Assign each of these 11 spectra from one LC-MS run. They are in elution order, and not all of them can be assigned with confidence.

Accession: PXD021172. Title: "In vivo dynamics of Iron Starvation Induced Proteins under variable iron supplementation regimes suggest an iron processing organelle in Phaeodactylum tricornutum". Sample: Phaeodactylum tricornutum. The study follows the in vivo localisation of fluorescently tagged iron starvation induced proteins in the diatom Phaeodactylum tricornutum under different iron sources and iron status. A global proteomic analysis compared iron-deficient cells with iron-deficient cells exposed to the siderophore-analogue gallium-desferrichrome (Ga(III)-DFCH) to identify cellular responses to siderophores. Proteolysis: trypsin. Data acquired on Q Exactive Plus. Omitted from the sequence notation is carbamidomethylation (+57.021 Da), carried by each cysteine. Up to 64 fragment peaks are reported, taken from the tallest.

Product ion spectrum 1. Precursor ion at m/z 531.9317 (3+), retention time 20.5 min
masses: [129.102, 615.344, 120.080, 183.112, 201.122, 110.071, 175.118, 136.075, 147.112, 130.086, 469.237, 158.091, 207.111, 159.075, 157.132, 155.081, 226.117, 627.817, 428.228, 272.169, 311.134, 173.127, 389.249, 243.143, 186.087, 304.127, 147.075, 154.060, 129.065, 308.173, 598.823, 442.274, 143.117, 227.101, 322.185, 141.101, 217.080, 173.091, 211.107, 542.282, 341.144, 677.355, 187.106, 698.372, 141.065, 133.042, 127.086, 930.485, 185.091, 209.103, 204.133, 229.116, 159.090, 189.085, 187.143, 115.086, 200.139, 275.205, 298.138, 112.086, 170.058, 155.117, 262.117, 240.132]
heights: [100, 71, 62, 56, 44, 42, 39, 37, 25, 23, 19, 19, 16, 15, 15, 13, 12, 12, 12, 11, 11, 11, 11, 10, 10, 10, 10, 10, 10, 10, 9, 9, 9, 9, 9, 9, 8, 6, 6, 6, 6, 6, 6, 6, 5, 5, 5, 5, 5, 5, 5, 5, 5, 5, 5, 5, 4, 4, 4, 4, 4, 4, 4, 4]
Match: EVSSFNDTVPENKK
Conf.: 0.90
Modifications: none; Precursor mass error: +3.2 ppm; Share of listed intensity explained: 42%; Protein's organism: Phaeodactylum tricornutum
What each peak is:
120.080	immonium F
129.102	y1-18
130.086	y1-17
147.112	y1
201.122	a2
211.107	b2-18
229.116	b2
275.205	y2
298.138	b3-18
308.173	y5^2+
341.144	int(PEN)
389.249	y3
469.237	int(PENK)
615.344	y5
930.485	y8

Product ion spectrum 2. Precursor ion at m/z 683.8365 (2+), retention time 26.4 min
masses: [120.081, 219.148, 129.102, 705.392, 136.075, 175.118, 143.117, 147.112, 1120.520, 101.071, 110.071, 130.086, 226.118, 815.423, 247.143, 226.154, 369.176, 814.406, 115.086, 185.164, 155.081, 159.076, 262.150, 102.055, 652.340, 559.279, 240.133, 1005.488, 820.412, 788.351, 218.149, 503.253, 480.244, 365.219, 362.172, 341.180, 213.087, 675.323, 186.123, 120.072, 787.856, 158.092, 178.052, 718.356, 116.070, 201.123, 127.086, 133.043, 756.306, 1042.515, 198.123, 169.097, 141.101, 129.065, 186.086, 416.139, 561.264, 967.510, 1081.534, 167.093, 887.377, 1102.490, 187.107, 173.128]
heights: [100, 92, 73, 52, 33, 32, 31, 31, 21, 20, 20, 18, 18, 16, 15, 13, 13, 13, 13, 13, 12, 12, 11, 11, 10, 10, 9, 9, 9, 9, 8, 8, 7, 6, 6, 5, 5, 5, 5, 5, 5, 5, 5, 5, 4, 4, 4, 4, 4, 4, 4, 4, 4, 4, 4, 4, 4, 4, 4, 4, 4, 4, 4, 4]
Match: FVDGQDPKDFAK
Conf.: 0.99
Modifications: none; Precursor mass error: +1.4 ppm; Share of listed intensity explained: 58%; Protein's organism: Phaeodactylum tricornutum
What each peak is:
101.071	immonium Q
120.081	immonium F
129.102	y1-18
130.086	y1-17
147.112	y1
158.092	int(GQ-28)
186.086	int(GQ)
201.123	y2-17
213.087	int(DP)
218.149	y2
219.148	a2
226.154	int(PK)
247.143	b2
341.180	int(DPK)
362.172	b3
365.219	y3
416.139	int(DGQD)
480.244	y4
503.253	y9^2+
675.323	prec-17^2+
705.392	y6
820.412	y7
1005.488	y9
1120.520	y10

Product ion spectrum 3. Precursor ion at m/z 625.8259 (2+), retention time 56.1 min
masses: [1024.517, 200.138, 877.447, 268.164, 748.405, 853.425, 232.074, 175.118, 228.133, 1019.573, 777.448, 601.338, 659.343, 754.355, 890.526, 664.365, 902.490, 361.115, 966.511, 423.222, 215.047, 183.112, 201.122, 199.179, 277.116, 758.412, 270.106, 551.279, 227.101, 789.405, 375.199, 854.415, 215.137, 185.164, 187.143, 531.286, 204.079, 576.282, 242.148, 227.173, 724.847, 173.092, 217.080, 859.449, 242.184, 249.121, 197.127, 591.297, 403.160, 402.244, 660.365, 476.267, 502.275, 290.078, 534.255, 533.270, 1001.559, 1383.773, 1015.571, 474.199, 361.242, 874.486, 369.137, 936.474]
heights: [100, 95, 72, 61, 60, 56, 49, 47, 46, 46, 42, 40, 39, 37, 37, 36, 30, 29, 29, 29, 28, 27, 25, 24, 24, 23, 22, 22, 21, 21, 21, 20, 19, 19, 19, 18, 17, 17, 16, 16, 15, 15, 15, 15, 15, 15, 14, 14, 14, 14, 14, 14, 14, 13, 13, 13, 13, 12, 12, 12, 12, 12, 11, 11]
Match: ACELLLQFEK
Conf.: 0.99
Modifications: only the fixed ones; Precursor mass error: -0.3 ppm; Share of listed intensity explained: 22%; Protein's organism: Phaeodactylum tricornutum
What each peak is:
204.079	a2
232.074	b2
361.115	b3
403.160	int(CEL)
423.222	y3
474.199	b4
533.270	y4-18
534.255	y4-17
551.279	y4
664.365	y5
777.448	y6
890.526	y7
1001.559	y8-18
1019.573	y8

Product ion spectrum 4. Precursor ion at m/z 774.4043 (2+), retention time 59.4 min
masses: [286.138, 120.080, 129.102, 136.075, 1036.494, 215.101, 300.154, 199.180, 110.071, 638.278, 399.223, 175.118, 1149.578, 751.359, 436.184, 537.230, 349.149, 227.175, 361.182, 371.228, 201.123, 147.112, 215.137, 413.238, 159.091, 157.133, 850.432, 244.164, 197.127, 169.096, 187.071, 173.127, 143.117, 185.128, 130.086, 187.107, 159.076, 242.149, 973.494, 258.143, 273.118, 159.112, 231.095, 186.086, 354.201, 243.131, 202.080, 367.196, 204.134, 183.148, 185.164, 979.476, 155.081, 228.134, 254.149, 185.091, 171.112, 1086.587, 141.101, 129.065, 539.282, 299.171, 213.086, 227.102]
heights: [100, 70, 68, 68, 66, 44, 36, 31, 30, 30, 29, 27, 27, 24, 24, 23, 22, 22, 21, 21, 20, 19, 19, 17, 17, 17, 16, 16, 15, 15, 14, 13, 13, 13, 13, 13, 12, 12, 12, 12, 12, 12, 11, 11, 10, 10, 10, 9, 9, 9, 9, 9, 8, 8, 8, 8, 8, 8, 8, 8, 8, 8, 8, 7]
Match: VDALLGEVLTTCEK
Conf.: 0.99
Modifications: only the fixed ones; Precursor mass error: +1.8 ppm; Share of listed intensity explained: 45%; Protein's organism: Phaeodactylum tricornutum
What each peak is:
129.102	y1-18
130.086	y1-17
147.112	y1
187.107	a2
215.101	b2
258.143	a3
286.138	b3
300.154	int(DAL)
371.228	a4
399.223	b4
413.238	int(DALL)
436.184	y3
537.230	y4
638.278	y5
751.359	y6
850.432	y7
979.476	y8
1036.494	y9
1149.578	y10

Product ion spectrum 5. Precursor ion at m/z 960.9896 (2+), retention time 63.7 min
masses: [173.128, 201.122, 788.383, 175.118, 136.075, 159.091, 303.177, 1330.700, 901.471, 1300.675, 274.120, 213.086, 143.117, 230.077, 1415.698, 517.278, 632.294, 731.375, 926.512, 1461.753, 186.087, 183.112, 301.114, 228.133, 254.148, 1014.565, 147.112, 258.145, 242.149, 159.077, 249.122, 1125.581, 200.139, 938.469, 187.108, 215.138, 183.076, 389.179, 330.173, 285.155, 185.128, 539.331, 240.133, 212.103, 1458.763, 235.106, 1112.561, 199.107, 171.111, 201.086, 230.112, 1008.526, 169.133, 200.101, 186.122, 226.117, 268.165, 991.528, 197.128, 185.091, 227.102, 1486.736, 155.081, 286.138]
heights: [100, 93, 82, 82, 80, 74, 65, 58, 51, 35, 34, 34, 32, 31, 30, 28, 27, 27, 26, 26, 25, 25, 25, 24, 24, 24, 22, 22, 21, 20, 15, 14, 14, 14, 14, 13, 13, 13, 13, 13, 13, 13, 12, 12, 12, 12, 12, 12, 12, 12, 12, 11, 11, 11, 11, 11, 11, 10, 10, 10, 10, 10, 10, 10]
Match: VTFSADGTQLLGVDVDGAR
Conf.: 0.99
Modifications: none; Precursor mass error: +3.0 ppm; Share of listed intensity explained: 50%; Protein's organism: Phaeodactylum tricornutum
What each peak is:
143.117	int(LG-28)
159.077	int(SA)
171.111	int(LG)
173.128	a2
175.118	y1
183.112	b2-18
201.122	b2
212.103	int(TQ-18)
230.112	int(TQ)
235.106	int(FS)
242.149	int(QL)
249.122	int(TF)
303.177	y3
517.278	y5
632.294	y6
731.375	y7
788.383	y8
901.471	y9
1014.565	y10
1125.581	y11-17
1300.675	y13
1415.698	y14
1486.736	y15

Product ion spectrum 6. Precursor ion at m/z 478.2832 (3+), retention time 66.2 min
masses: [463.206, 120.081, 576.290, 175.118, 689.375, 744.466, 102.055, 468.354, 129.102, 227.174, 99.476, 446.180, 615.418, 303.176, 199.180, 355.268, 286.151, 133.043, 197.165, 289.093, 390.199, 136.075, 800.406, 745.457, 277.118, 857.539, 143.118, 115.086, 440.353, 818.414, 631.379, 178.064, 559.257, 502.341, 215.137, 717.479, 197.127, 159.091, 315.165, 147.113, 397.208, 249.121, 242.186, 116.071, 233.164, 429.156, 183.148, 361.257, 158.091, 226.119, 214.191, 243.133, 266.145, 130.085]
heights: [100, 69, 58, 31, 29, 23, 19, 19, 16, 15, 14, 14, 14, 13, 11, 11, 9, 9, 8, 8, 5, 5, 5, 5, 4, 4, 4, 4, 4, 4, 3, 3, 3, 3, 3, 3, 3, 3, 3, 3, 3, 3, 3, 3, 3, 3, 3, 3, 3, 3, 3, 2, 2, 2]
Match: KLLLFELICQR
Conf.: 0.99
Modifications: only the fixed ones; Precursor mass error: +0.4 ppm; Share of listed intensity explained: 82%; Protein's organism: Phaeodactylum tricornutum
What each peak is:
102.055	immonium E
120.081	immonium F
133.043	immonium C(cam)
158.091	y1-17
175.118	y1
199.180	int(LL-28)
214.191	a2
215.137	int(EL-28)
227.174	int(LL)
242.186	b2
243.133	int(EL)
249.121	int(FE-28)
277.118	int(FE)
286.151	y2-17
289.093	int(CQ)
303.176	y2
355.268	b3
390.199	int(LFE)
446.180	y3-17
463.206	y3
468.354	b4
559.257	y4-17
576.290	y4
615.418	b5
689.375	y5
744.466	b6
800.406	y6-18
818.414	y6
857.539	b7

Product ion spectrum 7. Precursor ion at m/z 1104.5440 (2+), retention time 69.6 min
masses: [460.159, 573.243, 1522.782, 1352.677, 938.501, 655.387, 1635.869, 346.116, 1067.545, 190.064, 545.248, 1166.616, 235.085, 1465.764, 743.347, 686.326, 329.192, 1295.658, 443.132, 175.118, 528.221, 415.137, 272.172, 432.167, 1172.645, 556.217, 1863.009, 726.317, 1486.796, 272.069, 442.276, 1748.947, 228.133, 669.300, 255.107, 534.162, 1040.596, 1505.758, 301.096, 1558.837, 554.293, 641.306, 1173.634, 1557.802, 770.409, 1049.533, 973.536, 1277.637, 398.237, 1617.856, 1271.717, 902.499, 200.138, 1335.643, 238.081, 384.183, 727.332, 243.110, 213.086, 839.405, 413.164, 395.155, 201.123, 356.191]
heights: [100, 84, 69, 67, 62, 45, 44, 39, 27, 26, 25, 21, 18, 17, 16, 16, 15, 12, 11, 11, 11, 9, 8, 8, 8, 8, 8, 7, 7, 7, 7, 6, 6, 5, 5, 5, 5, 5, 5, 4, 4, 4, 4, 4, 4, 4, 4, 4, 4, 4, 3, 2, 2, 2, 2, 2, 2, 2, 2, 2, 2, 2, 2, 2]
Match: ECFDVASQVAQATLTGVAGAGR
Conf.: 0.65
What each peak is:
175.118	y1
272.069	b2-18
534.162	b4-18
770.409	y17-18^2+
902.499	y10
973.536	y11
1172.645	y13
1271.717	y14
1486.796	y16

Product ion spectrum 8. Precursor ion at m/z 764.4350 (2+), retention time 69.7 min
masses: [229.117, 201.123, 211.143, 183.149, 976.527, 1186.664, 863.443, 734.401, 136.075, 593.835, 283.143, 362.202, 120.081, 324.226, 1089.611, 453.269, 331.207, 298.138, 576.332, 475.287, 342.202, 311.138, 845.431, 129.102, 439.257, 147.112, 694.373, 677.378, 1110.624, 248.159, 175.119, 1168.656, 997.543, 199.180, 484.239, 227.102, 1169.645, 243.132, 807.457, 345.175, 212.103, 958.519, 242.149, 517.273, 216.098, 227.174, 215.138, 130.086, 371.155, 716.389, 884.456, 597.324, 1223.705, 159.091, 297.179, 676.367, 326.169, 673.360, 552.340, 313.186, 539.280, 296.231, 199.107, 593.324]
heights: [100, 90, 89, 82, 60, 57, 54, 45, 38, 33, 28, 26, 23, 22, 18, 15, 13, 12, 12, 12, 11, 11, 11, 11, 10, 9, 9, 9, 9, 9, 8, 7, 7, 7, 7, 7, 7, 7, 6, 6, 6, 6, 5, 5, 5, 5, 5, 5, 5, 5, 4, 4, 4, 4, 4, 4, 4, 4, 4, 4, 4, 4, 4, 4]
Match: DLLPLIEGTTINTK
Conf.: 0.99
Modifications: none; Precursor mass error: -0.1 ppm; Share of listed intensity explained: 77%; Protein's organism: Phaeodactylum tricornutum
What each peak is:
129.102	y1-18
130.086	y1-17
147.112	y1
183.149	int(LP-28)
199.180	int(LL-28)
201.123	a2
211.143	int(LP)
215.138	int(TI)
216.098	int(NT)
227.174	int(LL)
229.117	b2
243.132	int(IE)
248.159	y2
324.226	int(LLP)
342.202	b3
345.175	y3-17
362.202	y3
439.257	b4
453.269	int(PLIE)
475.287	y4
552.340	b5
576.332	y5
593.835	y11^2+
677.378	y6
716.389	y7-18
734.401	y7
845.431	y8-18
863.443	y8
958.519	y9-18
976.527	y9
1089.611	y10
1168.656	y11-18
1169.645	y11-17
1186.664	y11

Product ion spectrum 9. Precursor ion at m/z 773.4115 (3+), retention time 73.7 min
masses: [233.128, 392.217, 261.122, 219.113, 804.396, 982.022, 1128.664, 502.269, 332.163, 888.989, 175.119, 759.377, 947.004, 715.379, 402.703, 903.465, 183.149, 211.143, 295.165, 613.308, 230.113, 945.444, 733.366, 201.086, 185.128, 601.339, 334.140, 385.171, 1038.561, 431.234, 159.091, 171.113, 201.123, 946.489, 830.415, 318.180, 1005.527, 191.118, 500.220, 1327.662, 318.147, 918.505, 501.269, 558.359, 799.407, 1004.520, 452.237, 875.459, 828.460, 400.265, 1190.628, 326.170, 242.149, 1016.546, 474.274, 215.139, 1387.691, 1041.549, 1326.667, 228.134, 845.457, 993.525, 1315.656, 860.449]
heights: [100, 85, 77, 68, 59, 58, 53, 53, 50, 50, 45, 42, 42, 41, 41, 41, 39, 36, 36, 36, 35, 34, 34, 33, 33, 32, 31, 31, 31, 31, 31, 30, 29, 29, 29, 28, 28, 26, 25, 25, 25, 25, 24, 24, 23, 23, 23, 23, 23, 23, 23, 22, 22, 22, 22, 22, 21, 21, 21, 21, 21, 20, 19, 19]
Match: LAM[Oxidation]VAVGGIATQSVITGHGFPYI
Conf.: 0.98
Modifications: oxidation on M3; Precursor mass error: -0.6 ppm; Share of listed intensity explained: 27%; Protein's organism: Phaeodactylum tricornutum
What each peak is:
185.128	b2
228.134	int(AVG)
242.149	int(GIA)
295.165	y2
318.147	int(AM[Oxidation]V)
332.163	b3
392.217	y3
431.234	b4
474.274	a5
502.269	b5
601.339	b6
715.379	b8
733.366	y6
828.460	b9
1004.520	y9
1005.527	y9 13C
1190.628	y11

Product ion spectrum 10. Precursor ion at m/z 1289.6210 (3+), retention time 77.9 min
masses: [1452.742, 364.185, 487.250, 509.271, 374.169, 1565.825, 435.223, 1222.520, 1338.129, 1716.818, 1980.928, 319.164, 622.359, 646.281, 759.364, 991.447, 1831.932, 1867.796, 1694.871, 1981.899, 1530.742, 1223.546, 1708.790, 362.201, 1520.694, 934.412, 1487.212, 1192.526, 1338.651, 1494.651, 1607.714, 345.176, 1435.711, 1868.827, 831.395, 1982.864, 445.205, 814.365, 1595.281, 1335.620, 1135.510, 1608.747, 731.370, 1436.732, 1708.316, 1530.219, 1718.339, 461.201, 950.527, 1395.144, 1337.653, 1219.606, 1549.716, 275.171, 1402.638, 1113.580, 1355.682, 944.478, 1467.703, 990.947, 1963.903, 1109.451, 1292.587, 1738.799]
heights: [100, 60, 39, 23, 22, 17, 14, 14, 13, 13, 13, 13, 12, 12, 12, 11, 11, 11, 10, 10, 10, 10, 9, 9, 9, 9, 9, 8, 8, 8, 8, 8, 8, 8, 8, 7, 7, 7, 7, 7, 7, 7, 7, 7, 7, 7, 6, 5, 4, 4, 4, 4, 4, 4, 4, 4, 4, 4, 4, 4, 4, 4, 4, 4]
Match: SLYAPFESGQLSGSSDVYFHEIPGGQYTNLLFQSK
Conf.: 0.90
Modifications: none; Precursor mass error: -1.6 ppm; Share of listed intensity explained: 53%; Protein's organism: Phaeodactylum tricornutum
What each peak is:
345.176	y3-17
362.201	y3
364.185	b3
374.169	int(PFE)
435.223	b4
445.205	int(APFE)
461.201	int(PFES)
509.271	y4
622.359	y5
646.281	int(PFESGQ)
950.527	y8
1113.580	y9
1338.651	y12-17
1355.682	y12
1435.711	y13-17
1452.742	y13
1494.651	b15-17
1530.219	y28^2+
1565.825	y14
1694.871	y15
1708.316	y31-17^2+
1716.818	y31^2+
1831.932	y16

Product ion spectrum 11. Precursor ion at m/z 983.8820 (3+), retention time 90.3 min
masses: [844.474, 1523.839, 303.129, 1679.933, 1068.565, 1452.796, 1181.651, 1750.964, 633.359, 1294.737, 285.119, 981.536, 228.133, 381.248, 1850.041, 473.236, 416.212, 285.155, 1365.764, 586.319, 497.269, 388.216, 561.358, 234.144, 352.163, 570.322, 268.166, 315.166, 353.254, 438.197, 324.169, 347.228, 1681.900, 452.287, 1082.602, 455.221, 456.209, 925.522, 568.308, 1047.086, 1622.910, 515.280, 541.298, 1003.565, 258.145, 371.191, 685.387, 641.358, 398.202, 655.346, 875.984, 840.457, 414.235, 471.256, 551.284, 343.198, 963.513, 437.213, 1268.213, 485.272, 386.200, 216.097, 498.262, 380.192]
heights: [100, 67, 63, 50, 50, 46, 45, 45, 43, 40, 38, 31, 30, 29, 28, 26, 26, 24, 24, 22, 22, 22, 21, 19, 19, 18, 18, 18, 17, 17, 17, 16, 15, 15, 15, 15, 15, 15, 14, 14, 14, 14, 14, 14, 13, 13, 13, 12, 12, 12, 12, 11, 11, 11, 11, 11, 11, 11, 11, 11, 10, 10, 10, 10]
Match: STNIGISLASGVVAGVASAIISHPADTLLSK
Conf.: 0.99
Modifications: none; Precursor mass error: +2.0 ppm; Share of listed intensity explained: 74%; Protein's organism: Phaeodactylum tricornutum
What each peak is:
216.097	int(TN)
228.133	int(NI)
234.144	y2
258.145	int(GIS)
285.119	b3-18
285.155	int(NIG)
303.129	b3
315.166	int(ASGV)
343.198	int(SGVV)
347.228	y3
386.200	int(TNIG)
388.216	a4
398.202	b4-18
416.212	b4
455.221	b5-18
456.209	b5-17
473.236	b5
561.358	y5
568.308	b6-18
586.319	b6
655.346	b7-18
840.457	y17^2+
844.474	y8
875.984	y18^2+
925.522	y19^2+
963.513	y9-18
981.536	y9
1003.565	y21^2+
1047.086	y22^2+
1068.565	y10
1082.602	y23^2+
1181.651	y11
1294.737	y12
1365.764	y13
1452.796	y14
1523.839	y15
1622.910	y16
1679.933	y17
1750.964	y18
1850.041	y19